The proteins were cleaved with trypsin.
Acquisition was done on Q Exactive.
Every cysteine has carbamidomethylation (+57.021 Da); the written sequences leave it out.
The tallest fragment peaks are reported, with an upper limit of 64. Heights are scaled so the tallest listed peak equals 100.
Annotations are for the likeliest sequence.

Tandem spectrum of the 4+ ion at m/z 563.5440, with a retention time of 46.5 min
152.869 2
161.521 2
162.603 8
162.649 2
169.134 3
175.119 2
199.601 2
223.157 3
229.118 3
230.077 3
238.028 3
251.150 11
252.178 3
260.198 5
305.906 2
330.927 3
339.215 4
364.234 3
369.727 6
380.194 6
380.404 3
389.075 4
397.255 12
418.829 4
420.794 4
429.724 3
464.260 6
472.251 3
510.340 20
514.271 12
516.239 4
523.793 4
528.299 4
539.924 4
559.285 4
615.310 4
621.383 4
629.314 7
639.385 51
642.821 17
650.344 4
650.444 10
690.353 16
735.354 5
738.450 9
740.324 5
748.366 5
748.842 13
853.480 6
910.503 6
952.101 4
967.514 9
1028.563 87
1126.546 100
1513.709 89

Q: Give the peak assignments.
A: 223.157 is int(LH-CO), 229.118 is int(VE), 230.077 is int(ND), 251.150 is int(LH), 260.198 is y2, 364.234 is int(LHL), 369.727 is y6++, 380.194 is int(ELH), 397.255 is y3, 464.260 is b8++, 510.340 is y4, 516.239 is b4, 528.299 is b9++, 559.285 is prec-NH3++++, 621.383 is y5-H2O, 629.314 is b5, 639.385 is y5, 642.821 is b11++, 738.450 is y6, 748.366 is b14-H2O++, 748.842 is b14-NH3++, 853.480 is y7, 910.503 is y8, 967.514 is y9, 1513.709 is b14

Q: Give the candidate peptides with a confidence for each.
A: {"KEEELKAVQNDGGDVELHLK": "confident"}

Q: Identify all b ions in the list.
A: b4, b5, b8, b9, b11 and b14.

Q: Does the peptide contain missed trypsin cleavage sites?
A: n = 2; after K1 and K6.